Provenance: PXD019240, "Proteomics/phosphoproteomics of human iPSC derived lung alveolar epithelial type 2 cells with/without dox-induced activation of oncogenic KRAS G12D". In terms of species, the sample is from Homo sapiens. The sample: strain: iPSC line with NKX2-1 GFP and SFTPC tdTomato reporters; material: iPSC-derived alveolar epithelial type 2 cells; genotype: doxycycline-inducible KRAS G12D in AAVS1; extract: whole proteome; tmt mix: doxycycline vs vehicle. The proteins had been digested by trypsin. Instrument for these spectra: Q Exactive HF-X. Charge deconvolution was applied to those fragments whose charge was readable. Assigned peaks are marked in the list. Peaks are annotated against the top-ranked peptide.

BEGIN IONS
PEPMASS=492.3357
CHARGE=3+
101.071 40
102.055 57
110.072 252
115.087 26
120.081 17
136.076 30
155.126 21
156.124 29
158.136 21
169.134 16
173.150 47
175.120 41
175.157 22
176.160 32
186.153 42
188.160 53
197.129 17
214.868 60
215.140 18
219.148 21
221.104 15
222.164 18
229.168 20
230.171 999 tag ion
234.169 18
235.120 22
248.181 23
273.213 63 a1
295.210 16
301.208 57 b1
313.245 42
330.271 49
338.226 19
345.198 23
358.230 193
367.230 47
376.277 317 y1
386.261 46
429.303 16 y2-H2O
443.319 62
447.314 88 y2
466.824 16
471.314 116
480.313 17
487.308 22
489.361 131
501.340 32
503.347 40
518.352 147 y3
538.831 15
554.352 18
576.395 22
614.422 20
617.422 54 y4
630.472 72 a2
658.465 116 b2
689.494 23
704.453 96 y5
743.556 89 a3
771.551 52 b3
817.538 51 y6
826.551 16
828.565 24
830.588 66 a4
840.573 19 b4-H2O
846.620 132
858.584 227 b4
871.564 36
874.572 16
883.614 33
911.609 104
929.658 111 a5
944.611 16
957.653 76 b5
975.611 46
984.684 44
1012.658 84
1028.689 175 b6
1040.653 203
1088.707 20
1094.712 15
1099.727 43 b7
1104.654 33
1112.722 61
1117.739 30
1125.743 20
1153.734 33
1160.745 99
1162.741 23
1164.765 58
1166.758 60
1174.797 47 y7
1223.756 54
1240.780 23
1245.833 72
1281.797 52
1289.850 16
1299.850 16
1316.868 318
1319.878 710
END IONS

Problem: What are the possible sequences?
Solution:
#1 [TMT6plex]-AK[TMT6plex]LSVAAK[TMT6plex]	99%